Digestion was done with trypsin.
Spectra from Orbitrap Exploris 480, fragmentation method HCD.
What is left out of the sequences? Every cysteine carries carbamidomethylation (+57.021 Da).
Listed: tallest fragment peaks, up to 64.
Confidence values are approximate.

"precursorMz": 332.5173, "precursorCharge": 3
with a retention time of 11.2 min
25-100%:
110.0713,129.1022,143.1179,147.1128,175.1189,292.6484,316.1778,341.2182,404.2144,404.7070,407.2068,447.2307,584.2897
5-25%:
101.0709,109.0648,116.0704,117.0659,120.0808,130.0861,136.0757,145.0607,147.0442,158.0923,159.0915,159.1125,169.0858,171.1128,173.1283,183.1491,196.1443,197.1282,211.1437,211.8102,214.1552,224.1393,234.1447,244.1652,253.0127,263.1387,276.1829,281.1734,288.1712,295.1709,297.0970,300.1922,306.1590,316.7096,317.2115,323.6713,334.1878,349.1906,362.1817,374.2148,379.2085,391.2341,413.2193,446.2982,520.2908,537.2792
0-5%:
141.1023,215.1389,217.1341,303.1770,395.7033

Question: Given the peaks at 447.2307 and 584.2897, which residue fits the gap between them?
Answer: They sit 137.0590 apart, and that matches histidine (H) (residue mass 137.0589).

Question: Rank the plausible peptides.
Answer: GIQLHGNTR, probability 99%

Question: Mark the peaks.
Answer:
mz,ion
175.12,y1+ +R
447.23,y4+ +GNT
584.29,y5+ +H
292.65,y5++
349.19,y6++ +L
413.22,y7++ +Q
171.11,b2+ +GI
158.09,y1-NH3+
404.21,y7-H2O++
404.71,y7-NH3++
143.12,a2+
379.21,internal QLH
101.07,Imm-Q
110.07,Imm-H

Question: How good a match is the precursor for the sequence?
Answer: Calculation gives m/z 332.5176, hence an error of -0.8 ppm.

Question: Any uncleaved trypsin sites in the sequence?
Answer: The peptide contains none.

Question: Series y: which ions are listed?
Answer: y1, y4, y5, y6 and y7.